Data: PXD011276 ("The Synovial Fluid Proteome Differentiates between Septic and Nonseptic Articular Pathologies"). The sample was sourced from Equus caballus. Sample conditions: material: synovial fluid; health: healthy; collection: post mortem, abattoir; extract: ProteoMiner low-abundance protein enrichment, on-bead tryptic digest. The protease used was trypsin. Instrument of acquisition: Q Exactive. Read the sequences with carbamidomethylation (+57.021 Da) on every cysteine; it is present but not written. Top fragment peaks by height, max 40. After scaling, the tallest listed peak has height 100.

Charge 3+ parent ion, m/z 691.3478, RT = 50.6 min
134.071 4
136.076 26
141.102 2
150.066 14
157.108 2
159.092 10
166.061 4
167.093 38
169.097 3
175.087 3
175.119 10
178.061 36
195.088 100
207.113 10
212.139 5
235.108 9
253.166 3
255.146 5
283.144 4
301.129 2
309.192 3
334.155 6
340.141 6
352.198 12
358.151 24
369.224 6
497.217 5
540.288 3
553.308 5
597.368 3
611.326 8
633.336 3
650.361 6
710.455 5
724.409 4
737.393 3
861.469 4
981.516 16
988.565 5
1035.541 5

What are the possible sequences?
#1 GHYFWMLRPFSPPSPPR	very high

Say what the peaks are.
{"136.076": "imm(Y)", "157.108": "y1-H2O+", "159.092": "imm(W)", "167.093": "a2+", "175.119": "y1+", "195.088": "b2+", "207.113": "internal FS-CO", "235.108": "internal FS", "255.146": "y2-NH3+", "301.129": "internal HY", "334.155": "internal FW", "340.141": "b3-H2O+", "352.198": "y3-NH3+", "358.151": "b3+", "369.224": "y3+", "497.217": "internal YFW", "553.308": "y5+", "633.336": "y6-NH3+", "650.361": "y6+", "737.393": "y7+", "981.516": "y9+"}